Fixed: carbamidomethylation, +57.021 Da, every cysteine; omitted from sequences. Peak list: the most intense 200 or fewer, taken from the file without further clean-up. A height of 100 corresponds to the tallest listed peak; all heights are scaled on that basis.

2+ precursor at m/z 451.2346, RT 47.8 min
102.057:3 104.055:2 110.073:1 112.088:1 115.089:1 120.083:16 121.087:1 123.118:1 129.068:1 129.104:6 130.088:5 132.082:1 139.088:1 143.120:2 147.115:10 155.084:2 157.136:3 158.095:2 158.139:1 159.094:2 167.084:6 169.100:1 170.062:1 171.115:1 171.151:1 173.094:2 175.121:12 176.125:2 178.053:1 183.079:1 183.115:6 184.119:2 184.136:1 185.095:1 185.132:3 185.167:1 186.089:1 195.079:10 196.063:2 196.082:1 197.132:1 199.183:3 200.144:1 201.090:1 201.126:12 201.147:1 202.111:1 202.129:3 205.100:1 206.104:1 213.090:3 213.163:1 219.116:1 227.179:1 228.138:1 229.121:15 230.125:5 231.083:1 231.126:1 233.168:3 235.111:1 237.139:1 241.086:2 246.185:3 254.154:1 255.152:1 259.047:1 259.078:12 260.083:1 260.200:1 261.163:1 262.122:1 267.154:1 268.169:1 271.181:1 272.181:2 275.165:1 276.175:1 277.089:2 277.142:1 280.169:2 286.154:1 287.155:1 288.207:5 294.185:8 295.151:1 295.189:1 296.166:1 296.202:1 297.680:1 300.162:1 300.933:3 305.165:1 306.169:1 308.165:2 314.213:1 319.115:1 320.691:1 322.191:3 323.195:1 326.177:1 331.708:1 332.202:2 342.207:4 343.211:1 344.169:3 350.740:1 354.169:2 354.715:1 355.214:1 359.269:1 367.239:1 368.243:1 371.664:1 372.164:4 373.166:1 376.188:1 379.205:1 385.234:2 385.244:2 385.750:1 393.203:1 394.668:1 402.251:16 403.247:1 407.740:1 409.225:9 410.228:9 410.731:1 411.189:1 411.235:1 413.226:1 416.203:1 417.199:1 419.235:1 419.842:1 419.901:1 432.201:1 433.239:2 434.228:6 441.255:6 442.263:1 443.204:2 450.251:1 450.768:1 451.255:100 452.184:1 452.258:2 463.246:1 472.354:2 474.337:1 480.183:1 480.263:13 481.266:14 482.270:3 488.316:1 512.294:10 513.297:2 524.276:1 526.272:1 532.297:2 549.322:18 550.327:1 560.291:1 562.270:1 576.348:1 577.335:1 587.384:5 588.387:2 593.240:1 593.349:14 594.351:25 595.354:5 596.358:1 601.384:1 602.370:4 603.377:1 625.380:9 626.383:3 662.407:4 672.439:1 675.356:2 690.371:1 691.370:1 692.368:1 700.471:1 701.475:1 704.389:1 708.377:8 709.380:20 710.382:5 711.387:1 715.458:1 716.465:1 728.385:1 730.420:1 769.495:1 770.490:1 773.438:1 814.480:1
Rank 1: EM[Oxidation]IAFFK
Posterior probability: 99%
Alternative assignments: nothing close
Mods: oxidation on M2; Elemental formula: C43H64N8O11S; Share of listed intensity explained: 18%; Bond coverage: 5 of 6; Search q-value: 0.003; Precursor neutral mass: 900.455 Da; Residues the ladder does not order: E1-M2
Peak assignments: 147.115 = y1, 294.185 = y2, 441.255 = y3, 512.294 = y4, 625.380 = y5, 277.089 = b2, 129.104 = y1-H2O, 130.088 = y1-NH3, 276.175 = y2-H2O, 213.090 = b2-CH4SO, 259.078 = b2-H2O, 326.177 = b3-CH4SO, 372.164 = b3-H2O, 443.204 = b4-H2O, 102.057 = a1, 419.235 = precursor-CH4SO^2, 332.202 = internal IAF, 104.055 = imm. M, 120.083 = imm. F, 121.087 = imm. F M+1, 260.083 = b2-H2O M+1, 295.189 = y2 M+1, 373.166 = b3-H2O M+1, 442.263 = y3 M+1, 513.297 = y4 M+1, 626.383 = y5 M+1
Probably mixed in: MPAIEVLK/2 at m/z 450.77, with 260.200 = y2, 359.269 = y3, 413.226 = b4, 488.316 = y4, 672.439 = y6, 769.495 = y7

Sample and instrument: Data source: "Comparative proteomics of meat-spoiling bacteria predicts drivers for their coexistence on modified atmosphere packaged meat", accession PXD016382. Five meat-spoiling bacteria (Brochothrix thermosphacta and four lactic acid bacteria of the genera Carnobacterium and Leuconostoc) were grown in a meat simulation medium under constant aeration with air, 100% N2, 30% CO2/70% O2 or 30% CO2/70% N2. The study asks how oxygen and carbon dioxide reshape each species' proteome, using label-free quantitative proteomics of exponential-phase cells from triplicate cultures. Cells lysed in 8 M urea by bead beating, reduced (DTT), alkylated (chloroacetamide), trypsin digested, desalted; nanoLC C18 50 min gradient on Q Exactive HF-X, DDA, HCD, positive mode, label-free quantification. The sample: material: bacterial cells; medium: meat simulation medium; time: exponential growth phase. Proteins were digested with trypsin. Measured on Q Exactive HF-X (HCD).